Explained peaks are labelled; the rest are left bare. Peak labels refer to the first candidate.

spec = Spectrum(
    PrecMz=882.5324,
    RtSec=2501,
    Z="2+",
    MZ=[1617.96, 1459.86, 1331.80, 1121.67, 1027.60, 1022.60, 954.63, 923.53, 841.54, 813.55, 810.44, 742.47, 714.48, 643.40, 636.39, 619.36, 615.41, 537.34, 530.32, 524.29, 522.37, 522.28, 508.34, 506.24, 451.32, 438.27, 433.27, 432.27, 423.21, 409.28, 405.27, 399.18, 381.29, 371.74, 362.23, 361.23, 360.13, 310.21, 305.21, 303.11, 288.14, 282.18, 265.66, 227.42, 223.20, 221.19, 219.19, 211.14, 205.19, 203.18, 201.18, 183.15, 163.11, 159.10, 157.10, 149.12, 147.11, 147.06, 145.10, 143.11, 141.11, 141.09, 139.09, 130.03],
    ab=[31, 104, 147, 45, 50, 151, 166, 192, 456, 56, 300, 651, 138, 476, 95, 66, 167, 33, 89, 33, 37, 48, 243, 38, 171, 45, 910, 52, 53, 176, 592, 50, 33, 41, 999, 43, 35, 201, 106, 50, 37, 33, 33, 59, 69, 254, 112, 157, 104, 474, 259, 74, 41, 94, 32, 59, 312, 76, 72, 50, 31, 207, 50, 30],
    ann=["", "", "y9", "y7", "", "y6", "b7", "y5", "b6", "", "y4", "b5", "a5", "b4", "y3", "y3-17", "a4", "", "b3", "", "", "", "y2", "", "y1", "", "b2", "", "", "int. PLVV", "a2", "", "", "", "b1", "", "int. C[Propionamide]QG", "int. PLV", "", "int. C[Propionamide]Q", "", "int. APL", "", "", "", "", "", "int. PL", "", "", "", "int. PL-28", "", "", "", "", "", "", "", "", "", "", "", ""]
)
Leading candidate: [iTRAQ8plex]-GAPLVVIC[Propionamide]QGK[iTRAQ8plex]
Probability correct: 0.90
Competing matches: none in contention
Chemical formula: C65[13C]14H138N20[15N]2O20S | Error: -4.9 ppm | Explained intensity: 67% | Bond coverage: 10 of 10

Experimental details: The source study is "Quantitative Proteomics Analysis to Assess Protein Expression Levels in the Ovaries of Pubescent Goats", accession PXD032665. Organism(s): Capra hircus. Ovarian proteins extracted, trypsin digested, iTRAQ labelled and pooled; Easy-nLC 1200 C18 nano-LC (60 min gradient) coupled to Orbitrap Exploris 480, nano-ESI positive, data-dependent acquisition with HCD. Protease for the digest: trypsin.